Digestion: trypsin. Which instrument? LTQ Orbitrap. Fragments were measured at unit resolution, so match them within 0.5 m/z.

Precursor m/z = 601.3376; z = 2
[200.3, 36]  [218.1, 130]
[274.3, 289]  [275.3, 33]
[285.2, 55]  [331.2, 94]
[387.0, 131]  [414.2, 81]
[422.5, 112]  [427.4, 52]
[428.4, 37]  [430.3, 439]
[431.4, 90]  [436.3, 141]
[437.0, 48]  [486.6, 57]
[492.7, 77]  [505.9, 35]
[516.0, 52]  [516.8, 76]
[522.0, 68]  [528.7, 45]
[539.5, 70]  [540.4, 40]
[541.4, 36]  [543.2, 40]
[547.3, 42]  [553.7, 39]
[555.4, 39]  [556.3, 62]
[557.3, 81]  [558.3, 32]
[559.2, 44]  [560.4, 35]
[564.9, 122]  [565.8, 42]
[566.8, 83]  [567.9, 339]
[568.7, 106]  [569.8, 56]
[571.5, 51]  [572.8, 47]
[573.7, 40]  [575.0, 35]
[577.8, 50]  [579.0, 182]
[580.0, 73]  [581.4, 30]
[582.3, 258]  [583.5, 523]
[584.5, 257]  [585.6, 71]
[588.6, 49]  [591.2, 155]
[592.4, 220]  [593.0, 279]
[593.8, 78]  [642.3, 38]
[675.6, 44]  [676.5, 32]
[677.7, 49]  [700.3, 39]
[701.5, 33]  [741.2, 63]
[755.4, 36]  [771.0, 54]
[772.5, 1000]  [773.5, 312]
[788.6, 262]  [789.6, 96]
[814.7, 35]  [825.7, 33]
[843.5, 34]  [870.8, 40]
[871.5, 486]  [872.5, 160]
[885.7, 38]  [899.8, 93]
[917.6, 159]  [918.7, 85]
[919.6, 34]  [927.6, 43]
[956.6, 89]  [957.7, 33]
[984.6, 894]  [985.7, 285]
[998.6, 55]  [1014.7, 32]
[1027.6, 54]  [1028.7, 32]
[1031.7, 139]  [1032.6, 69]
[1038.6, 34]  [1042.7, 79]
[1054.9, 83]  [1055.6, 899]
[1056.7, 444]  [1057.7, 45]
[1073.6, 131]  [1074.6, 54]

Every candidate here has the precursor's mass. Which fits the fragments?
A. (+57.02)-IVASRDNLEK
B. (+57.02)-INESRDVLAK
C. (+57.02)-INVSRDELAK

B
A count of matched b and y ions gives 7 for A, 18 for B and 13 for C.

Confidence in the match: fairly confident, 90%
Interpreted peaks: 200.3 y2-H2O; 218.1 y2; 285.2 b2; 331.2 y3; 387.0 b6++; 414.2 b3; 430.3 y4; 431.4 y4 13C; 436.3 b7++; 592.4 p-H2O++; 755.4 b6-NH3; 772.5 b6; 773.5 b6 13C; 788.6 y7; 789.6 y7 13C; 843.5 a7; 871.5 b7; 872.5 b7 13C; 917.6 y8; 918.7 y8 13C; 984.6 b8; 985.7 b8 13C; 1027.6 a9; 1031.7 y9; 1032.6 y9 13C; 1038.6 b9-NH3; 1055.6 b9; 1056.7 b9 13C